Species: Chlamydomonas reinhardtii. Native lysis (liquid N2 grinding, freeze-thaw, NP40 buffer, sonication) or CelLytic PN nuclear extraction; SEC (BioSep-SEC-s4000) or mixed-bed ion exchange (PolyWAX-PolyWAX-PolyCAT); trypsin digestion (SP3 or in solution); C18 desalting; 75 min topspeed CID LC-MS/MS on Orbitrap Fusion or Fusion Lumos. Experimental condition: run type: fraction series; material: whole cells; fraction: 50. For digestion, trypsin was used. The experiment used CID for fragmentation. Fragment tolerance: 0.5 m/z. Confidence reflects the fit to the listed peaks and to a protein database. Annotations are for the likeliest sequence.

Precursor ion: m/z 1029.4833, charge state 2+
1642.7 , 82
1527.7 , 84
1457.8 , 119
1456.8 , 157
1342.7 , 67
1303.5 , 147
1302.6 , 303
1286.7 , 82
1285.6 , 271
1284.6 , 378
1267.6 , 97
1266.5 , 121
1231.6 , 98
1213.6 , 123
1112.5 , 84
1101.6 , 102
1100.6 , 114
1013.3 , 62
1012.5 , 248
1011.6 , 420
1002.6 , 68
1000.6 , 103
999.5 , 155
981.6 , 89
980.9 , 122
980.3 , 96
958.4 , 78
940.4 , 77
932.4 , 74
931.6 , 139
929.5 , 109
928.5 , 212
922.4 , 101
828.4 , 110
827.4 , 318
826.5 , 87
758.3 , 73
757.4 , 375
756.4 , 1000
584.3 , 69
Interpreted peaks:
756.4 y8
757.4 y8 13C
827.4 y9
828.4 y9 13C
922.4 y24++
928.5 y10
929.5 y10 13C
940.4 b15-H2O
958.4 b15
999.5 y11
1000.6 y11 13C
1100.6 y12
1112.5 b17-H2O
1213.6 b18-H2O
1231.6 b18
1284.6 b19-H2O
1302.6 b19
1303.5 b19 13C
1342.7 y16
1456.8 y18
1457.8 y18 13C
1527.7 b22 or y19
1642.7 b23
Call: SGAGGSGGAGGGGGATATAPGADALGR
Assignment confidence: 90%
Mods: none; Elemental formula: C80H132N30O34; Calculated mass: 2056.9522 Da; Precursor mass error: -0.1 ppm; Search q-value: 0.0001; From protein: Uncharacterized protein (CHLRE_12g493550v5, A0A2K3D1T8); Protein's organism: Chlamydomonas reinhardtii; Precursor neutral mass: 2056.952 Da; Residues the ladder does not order: S1-A3, G4-A9, G12-A15, P20-D23, A24-R27